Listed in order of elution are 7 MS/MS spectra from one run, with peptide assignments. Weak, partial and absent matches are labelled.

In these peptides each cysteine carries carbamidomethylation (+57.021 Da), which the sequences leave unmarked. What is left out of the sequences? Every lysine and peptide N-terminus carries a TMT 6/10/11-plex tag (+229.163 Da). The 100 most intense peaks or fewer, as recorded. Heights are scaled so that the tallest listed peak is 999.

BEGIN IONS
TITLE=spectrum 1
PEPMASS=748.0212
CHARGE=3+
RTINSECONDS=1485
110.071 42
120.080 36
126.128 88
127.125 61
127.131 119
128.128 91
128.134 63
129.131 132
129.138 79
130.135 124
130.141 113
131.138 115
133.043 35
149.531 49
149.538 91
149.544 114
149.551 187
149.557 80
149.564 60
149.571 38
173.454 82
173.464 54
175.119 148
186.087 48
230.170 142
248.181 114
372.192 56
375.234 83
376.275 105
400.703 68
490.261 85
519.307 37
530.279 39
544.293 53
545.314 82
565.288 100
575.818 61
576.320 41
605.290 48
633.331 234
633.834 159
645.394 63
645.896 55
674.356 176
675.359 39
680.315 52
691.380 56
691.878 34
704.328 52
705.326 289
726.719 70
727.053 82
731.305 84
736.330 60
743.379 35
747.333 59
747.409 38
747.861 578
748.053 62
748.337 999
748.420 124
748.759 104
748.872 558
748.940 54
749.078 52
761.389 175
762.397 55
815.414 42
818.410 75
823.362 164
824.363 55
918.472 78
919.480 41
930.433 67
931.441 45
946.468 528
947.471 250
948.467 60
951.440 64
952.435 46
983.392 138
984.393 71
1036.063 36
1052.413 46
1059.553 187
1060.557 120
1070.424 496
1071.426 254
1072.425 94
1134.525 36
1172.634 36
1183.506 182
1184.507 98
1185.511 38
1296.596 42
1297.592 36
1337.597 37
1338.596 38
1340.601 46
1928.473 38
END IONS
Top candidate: TVDESGQLISCSMDDTVR (prob. 0.99)
Modified residues: only the fixed ones
Intensity explained: 47%
Precursor neutral mass: 2241.042 Da
Peptide ends: one end was not made by the enzyme
Fragment annotation: 126.128 reporter ion, 127.125 reporter ion, 127.131 reporter ion, 128.128 reporter ion, 128.134 reporter ion, 129.131 reporter ion, 129.138 reporter ion, 130.135 reporter ion, 130.141 reporter ion, 131.138 reporter ion, 133.043 Imm-C(cam), 175.119 y1, 186.087 internal-GQ, 230.170 tag ion, 375.234 y3, 490.261 y4, 545.314 b3, 605.290 y5, 674.356 b4, 675.359 b4 iso1, 736.330 y6, 743.379 b5-H2O, 761.389 b5, 762.397 b5 iso1, 818.410 b6, 823.362 y7, 824.363 y7 iso1, 918.472 a7, 919.480 a7 iso1, 946.468 b7, 947.471 b7 iso1, 948.467 b7 iso2, 983.392 y8, 984.393 y8 iso1, 1052.413 y9-H2O, 1059.553 b8, 1060.557 b8 iso1, 1070.424 y9, 1071.426 y9 iso1, 1072.425 y9 iso2, 1172.634 b9, 1183.506 y10, 1184.507 y10 iso1, 1185.511 y10 iso2, 1296.596 y11, 1297.592 y11 iso1

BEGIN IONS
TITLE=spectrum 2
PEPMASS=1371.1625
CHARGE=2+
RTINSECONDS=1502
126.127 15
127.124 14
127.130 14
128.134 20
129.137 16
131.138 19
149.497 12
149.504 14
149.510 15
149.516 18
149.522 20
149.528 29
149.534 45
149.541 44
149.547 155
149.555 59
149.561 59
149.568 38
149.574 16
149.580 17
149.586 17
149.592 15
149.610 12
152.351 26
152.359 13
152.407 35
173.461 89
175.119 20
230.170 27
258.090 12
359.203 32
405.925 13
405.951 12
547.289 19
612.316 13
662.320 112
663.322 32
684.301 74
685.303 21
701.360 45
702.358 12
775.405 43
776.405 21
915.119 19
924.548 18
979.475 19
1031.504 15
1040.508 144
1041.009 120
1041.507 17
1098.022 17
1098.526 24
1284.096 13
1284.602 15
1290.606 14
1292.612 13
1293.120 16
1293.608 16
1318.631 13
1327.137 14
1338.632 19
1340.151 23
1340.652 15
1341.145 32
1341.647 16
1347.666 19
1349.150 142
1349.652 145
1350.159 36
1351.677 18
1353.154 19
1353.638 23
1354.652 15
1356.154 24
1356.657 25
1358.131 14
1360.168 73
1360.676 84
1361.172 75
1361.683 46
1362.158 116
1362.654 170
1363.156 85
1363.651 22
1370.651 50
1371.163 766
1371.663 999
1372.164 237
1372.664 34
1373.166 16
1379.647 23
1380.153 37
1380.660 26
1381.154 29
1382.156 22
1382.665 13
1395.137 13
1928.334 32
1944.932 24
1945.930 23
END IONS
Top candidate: STEDLPGSQATLSQWSTPGSTPSR with a sodium ion in place of a proton (+21.982 Da) (unlocalised) (prob. 0.40) / none of these (prob. 0.60)
Precursor neutral mass: 2740.310 Da
Fragment annotation: 126.127 reporter ion, 127.124 reporter ion, 127.130 reporter ion, 128.134 reporter ion, 129.137 reporter ion, 131.138 reporter ion, 175.119 y1, 230.170 tag ion, 359.203 y3, 547.289 b3, 684.301 b4, 685.303 b4 iso1, 701.360 y7, 702.358 y7 iso1, 1098.022 y21 2+, 1098.526 y21 2+ iso1, 1290.606 y12, 1338.632 b11, 1362.158 prec-H2O 2+, 1362.654 prec-H2O 2+ iso1, 1363.156 prec-H2O 2+ iso2, 1363.651 prec-H2O 2+ iso3, 1371.163 prec 2+, 1371.663 prec 2+ iso1, 1372.164 prec 2+ iso2, 1372.664 prec 2+ iso3, 1944.932 y19, 1945.930 y19 iso1

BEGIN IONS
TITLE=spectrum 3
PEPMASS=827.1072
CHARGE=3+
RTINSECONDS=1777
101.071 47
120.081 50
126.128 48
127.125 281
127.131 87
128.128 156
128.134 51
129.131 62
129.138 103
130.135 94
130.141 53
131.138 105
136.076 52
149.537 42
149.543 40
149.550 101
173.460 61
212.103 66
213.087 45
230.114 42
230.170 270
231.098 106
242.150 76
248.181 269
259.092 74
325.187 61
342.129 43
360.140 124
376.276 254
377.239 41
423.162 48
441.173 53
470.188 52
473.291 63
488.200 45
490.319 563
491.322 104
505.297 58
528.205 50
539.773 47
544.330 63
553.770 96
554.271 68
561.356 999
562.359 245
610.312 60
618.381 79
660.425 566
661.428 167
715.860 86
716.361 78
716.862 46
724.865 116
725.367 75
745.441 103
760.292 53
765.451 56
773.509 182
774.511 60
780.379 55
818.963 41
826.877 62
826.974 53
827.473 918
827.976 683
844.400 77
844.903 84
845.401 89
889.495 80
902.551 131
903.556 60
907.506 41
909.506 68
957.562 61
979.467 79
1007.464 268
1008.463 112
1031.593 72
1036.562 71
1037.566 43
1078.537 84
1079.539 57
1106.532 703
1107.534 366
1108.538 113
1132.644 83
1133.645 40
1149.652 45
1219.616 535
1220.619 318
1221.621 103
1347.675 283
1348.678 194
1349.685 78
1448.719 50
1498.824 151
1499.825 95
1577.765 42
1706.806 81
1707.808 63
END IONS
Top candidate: Q(-17.03)GGSQSSYVLQTEELVANK (prob. 0.35) / QGGSQ(-17.03)SSYVLQTEELVANK (prob. 0.35) / none of these (prob. 0.30)
The doubt is over which residue is modified.
Precursor neutral mass: 2478.300 Da
Fragment annotation for the first candidate: 101.071 Imm-Q, 126.128 reporter ion, 127.125 reporter ion, 127.131 reporter ion, 128.128 reporter ion, 128.134 reporter ion, 129.131 reporter ion, 129.138 reporter ion, 130.135 reporter ion, 130.141 reporter ion, 131.138 reporter ion, 136.076 Imm-Y, 212.103 internal-QT-H2O, 213.087 internal-TE-H2O, 230.114 internal-QT, 230.170 tag ion, 231.098 internal-TE, 242.150 internal-LQ, 259.092 internal-EE, 342.129 internal-TEE-H2O, 360.140 internal-TEE, 376.276 y1, 473.291 y2-NH3, 488.200 internal-QTEE, 490.319 y2, 491.322 y2 iso1, 544.330 y3-NH3, 561.356 y3, 562.359 y3 iso1, 660.425 y4, 661.428 y4 iso1, 773.509 y5, 774.511 y5 iso1, 844.400 b7, 902.551 y6, 903.556 y6 iso1, 979.467 a8, 1007.464 b8, 1008.463 b8 iso1, 1031.593 y7, 1078.537 a9, 1079.539 a9 iso1, 1106.532 b9, 1107.534 b9 iso1, 1108.538 b9 iso2, 1132.644 y8, 1133.645 y8 iso1, 1219.616 b10, 1220.619 b10 iso1, 1221.621 b10 iso2, 1347.675 b11, 1348.678 b11 iso1, 1349.685 b11 iso2, 1448.719 b12, 1577.765 b13, 1706.806 b14, 1707.808 b14 iso1

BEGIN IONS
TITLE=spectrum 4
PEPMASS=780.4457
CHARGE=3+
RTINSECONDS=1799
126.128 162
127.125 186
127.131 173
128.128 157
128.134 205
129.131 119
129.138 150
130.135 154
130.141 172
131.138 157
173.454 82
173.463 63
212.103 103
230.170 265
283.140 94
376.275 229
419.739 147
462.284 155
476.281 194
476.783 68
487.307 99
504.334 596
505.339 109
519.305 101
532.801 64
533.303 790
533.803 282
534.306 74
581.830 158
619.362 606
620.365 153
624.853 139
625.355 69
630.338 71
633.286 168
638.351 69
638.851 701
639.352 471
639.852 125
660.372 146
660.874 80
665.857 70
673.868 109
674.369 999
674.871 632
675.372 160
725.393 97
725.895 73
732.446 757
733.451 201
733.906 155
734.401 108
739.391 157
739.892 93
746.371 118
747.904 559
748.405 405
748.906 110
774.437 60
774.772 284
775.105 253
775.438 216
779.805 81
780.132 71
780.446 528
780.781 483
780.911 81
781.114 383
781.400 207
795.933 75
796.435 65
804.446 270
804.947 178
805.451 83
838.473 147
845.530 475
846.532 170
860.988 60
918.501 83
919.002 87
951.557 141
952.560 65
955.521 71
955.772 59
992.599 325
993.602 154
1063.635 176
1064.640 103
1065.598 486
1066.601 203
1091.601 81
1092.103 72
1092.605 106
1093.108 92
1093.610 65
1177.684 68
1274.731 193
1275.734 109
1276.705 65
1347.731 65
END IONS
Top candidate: no reliable match
Precursor neutral mass: 2338.315 Da

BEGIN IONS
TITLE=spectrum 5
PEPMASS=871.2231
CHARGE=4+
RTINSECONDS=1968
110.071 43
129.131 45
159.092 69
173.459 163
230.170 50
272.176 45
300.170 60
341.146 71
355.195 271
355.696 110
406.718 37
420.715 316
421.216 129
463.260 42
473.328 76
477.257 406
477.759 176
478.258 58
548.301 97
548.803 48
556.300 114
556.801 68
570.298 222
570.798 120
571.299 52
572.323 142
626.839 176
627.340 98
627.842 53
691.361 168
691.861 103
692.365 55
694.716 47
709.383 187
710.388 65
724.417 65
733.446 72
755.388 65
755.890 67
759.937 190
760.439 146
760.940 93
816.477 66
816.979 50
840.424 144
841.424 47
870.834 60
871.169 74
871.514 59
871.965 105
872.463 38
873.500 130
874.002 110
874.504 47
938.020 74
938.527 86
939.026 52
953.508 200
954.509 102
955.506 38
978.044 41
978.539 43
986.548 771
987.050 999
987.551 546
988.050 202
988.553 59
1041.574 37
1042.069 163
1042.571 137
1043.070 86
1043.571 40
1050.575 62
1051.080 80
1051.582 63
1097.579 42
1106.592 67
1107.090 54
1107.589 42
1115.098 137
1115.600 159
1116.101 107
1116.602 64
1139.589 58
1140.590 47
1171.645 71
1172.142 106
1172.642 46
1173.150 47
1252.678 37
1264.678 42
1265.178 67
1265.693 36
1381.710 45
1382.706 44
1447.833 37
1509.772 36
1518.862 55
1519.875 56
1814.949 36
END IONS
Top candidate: NIDHMLWLEQPENIATCIALRPYPK via the M+1 peak (prob. 0.99)
Modified residues: only the fixed ones
Intensity explained: 90%
Precursor neutral mass: 3480.863 Da (M+1 peak)
Fragment annotation: 110.071 Imm-H, 129.131 reporter ion, 159.092 Imm-W, 230.170 tag ion, 272.176 internal-LW-CO, 300.170 internal-LW, 341.146 internal-PEN, 355.195 b4 2+, 355.696 b4 2+ iso1, 420.715 b5 2+, 421.216 b5 2+ iso1, 473.328 y2, 477.257 b6 2+, 477.759 b6 2+ iso1, 478.258 b6 2+ iso2, 570.298 b7 2+, 570.798 b7 2+ iso1, 571.299 b7 2+ iso2, 572.323 b3, 626.839 b8 2+, 627.340 b8 2+ iso1, 627.842 b8 2+ iso2, 691.361 b9 2+, 691.861 b9 2+ iso1, 692.365 b9 2+ iso2, 709.383 b4, 710.388 b4 iso1, 724.417 y10 2+, 733.446 y4, 755.388 b10 2+, 755.890 b10 2+ iso1, 759.937 y11 2+, 760.439 y11 2+ iso1, 760.940 y11 2+ iso2, 816.477 y12 2+, 816.979 y12 2+ iso1, 840.424 b5, 841.424 b5 iso1, 873.500 y13 2+, 874.002 y13 2+ iso1, 874.504 y13 2+ iso2, 938.020 y14 2+, 938.527 y14 2+ iso1, 939.026 y14 2+ iso2, 953.508 b6, 954.509 b6 iso1, 955.506 b6 iso2, 978.044 y15-NH3 2+, 978.539 y15-NH3 2+ iso1, 986.548 y15 2+, 987.050 y15 2+ iso1, 987.551 y15 2+ iso2, 988.050 y15 2+ iso3, 1041.574 y16-H2O 2+, 1042.069 y16-NH3 2+, 1042.571 y16-NH3 2+ iso1, 1043.070 y16-NH3 2+ iso2, 1043.571 y16-NH3 2+ iso3, 1050.575 y16 2+, 1051.080 y16 2+ iso1, 1051.582 y16 2+ iso2, 1106.592 y17-NH3 2+, 1107.090 y17-NH3 2+ iso1, 1107.589 y17-NH3 2+ iso2, 1115.098 y17 2+, 1115.600 y17 2+ iso1, 1116.101 y17 2+ iso2, 1116.602 y17 2+ iso3, 1139.589 b7, 1140.590 b7 iso1, 1171.645 y18 2+, 1172.142 y18 2+ iso1, 1172.642 y18 2+ iso2, 1173.150 y18 2+ iso3, 1252.678 b8, 1264.678 y19 2+, 1265.178 y19 2+ iso1, 1381.710 b9, 1382.706 b9 iso1, 1447.833 y10, 1509.772 b10, 1518.862 y11, 1519.875 y11 iso1

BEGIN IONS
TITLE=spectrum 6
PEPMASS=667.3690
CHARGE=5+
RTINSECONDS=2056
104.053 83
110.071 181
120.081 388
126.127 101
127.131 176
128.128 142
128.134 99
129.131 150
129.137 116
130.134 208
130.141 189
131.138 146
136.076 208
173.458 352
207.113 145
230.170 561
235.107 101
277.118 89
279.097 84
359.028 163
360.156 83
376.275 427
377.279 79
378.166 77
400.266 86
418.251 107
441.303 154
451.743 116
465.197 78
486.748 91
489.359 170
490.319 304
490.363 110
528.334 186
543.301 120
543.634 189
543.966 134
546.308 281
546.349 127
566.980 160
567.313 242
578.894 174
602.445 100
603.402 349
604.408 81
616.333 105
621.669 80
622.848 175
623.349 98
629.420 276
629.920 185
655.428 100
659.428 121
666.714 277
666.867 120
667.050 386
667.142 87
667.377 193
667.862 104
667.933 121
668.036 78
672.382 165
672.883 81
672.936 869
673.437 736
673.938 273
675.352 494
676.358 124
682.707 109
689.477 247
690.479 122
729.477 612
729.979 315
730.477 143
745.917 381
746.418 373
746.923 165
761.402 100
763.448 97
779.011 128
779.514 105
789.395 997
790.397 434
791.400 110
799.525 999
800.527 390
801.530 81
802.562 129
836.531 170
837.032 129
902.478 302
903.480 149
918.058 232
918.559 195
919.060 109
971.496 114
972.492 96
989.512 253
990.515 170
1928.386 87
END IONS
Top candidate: TSQENISFETMYDVLSTKPVLNK via the M+1 peak (prob. 0.99)
Modified residues: only the fixed ones
Intensity explained: 71%
Precursor neutral mass: 3331.809 Da (M+1 peak)
Fragment annotation: 104.053 Imm-M, 120.081 Imm-F, 126.127 reporter ion, 127.131 reporter ion, 128.128 reporter ion, 128.134 reporter ion, 129.131 reporter ion, 129.137 reporter ion, 130.134 reporter ion, 130.141 reporter ion, 131.138 reporter ion, 136.076 Imm-Y, 207.113 internal-SF-CO, 230.170 tag ion, 235.107 internal-SF, 277.118 internal-FE, 279.097 internal-YD, 360.156 internal-FET-H2O, 376.275 y1, 377.279 y1 iso1, 378.166 internal-FET, 400.266 y5 2+, 418.251 b2, 465.197 internal-SFET, 490.319 y2, 528.334 internal-STK-H2O, 546.308 b3, 546.349 internal-STK, 578.894 y6 2+, 603.402 y3, 604.408 y3 iso1, 629.420 y7 2+, 629.920 y7 2+ iso1, 659.428 internal-LSTK, 672.936 y8 2+, 673.437 y8 2+ iso1, 673.938 y8 2+ iso2, 675.352 b4, 676.358 b4 iso1, 729.477 y9 2+, 729.979 y9 2+ iso1, 730.477 y9 2+ iso2, 761.402 a5, 779.011 y10 2+, 779.514 y10 2+ iso1, 789.395 b5, 790.397 b5 iso1, 791.400 b5 iso2, 799.525 y5, 800.527 y5 iso1, 801.530 y5 iso2, 836.531 y11 2+, 837.032 y11 2+ iso1, 902.478 b6, 903.480 b6 iso1, 918.058 y12 2+, 918.559 y12 2+ iso1, 919.060 y12 2+ iso2, 971.496 b7-H2O, 972.492 b7-H2O iso1, 989.512 b7, 990.515 b7 iso1

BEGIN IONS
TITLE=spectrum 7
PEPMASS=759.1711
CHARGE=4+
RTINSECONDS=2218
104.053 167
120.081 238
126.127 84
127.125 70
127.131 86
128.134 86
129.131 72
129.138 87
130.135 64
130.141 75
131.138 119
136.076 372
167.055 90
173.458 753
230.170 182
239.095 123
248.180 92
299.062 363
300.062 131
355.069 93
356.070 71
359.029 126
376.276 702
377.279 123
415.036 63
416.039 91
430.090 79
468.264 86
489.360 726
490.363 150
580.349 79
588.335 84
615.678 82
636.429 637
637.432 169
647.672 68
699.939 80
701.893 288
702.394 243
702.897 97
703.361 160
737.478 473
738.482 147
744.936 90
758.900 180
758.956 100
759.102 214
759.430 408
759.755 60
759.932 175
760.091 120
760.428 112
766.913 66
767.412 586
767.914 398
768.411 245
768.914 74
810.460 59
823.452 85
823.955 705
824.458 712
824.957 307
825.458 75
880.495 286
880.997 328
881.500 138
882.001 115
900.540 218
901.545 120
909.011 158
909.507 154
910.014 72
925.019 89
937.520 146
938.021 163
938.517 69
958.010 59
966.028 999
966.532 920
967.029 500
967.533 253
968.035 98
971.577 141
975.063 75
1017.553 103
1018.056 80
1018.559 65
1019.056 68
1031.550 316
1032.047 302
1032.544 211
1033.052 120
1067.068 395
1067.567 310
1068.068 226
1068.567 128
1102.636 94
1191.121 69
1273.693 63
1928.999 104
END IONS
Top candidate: NMLDKVNEMIIGGGMAYTFLK via the M+1 peak (prob. 0.99)
Modified residues: only the fixed ones
Intensity explained: 76%
Precursor neutral mass: 3032.655 Da (M+1 peak)
Fragment annotation: 104.053 Imm-M, 120.081 Imm-F, 126.127 reporter ion, 127.125 reporter ion, 127.131 reporter ion, 128.134 reporter ion, 129.131 reporter ion, 129.138 reporter ion, 130.135 reporter ion, 130.141 reporter ion, 131.138 reporter ion, 136.076 Imm-Y, 230.170 tag ion, 376.276 y1, 377.279 y1 iso1, 489.360 y2, 490.363 y2 iso1, 580.349 b6 2+, 588.335 b3, 636.429 y3, 637.432 y3 iso1, 701.893 b8 2+, 702.394 b8 2+ iso1, 702.897 b8 2+ iso2, 703.361 b4, 737.478 y4, 738.482 y4 iso1, 767.412 b9 2+, 767.914 b9 2+ iso1, 768.411 b9 2+ iso2, 768.914 b9 2+ iso3, 823.955 b10 2+, 824.458 b10 2+ iso1, 824.957 b10 2+ iso2, 825.458 b10 2+ iso3, 880.495 b11 2+, 880.997 b11 2+ iso1, 881.500 b11 2+ iso2, 882.001 b11 2+ iso3, 900.540 y5, 901.545 y5 iso1, 909.011 b12 2+, 909.507 b12 2+ iso1, 910.014 b12 2+ iso2, 937.520 b13 2+, 938.021 b13 2+ iso1, 938.517 b13 2+ iso2, 966.028 b14 2+, 966.532 b14 2+ iso1, 967.029 b14 2+ iso2, 967.533 b14 2+ iso3, 971.577 y6, 1031.550 b15 2+, 1032.047 b15 2+ iso1, 1032.544 b15 2+ iso2, 1033.052 b15 2+ iso3, 1067.068 b16 2+, 1067.567 b16 2+ iso1, 1068.068 b16 2+ iso2, 1068.567 b16 2+ iso3, 1273.693 y10

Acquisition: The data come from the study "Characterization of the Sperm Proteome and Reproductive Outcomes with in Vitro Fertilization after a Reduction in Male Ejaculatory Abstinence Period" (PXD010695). Species sampled: Homo sapiens. Experimental condition: material: sperm from semen; clinical group: normal. Protease: trypsin. Measured on Orbitrap Fusion (HCD).